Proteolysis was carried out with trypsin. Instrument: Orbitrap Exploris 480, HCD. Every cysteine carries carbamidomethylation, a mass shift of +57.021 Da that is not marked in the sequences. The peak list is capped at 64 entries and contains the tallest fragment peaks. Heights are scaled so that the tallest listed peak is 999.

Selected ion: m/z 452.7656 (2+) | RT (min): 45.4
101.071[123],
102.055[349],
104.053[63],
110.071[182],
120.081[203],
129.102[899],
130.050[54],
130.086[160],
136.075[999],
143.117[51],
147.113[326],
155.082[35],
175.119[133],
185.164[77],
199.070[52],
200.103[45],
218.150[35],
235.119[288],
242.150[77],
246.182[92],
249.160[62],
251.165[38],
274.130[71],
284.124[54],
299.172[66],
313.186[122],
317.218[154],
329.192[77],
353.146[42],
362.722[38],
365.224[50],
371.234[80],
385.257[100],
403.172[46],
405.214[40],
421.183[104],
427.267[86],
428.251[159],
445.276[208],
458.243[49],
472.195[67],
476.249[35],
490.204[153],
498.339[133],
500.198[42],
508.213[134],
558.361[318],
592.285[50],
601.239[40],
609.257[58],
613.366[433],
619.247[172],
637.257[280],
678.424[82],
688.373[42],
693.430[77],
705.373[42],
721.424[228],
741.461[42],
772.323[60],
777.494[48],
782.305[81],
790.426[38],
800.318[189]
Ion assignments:
  136.075 imm. Y
  175.119 y1
  385.257 y3
  498.339 y4
  613.366 y5
Peptide: KYDLPIR
Posterior probability: 95%
PTMs: none
Formula: C42H69N11O11
Matched intensity: 21%
Backbone bonds with an ion: 4 of 6
Measured neutral mass: 903.517 Da
Apparently also in the isolation window: HPGESEYLQAVK (3+), giving y1 147.113, b2 235.119, y2 246.182, y3 317.218, b4 421.183, y4 445.276, b5 508.213, y5 558.361, b6 637.257, y6 721.424, b7 800.318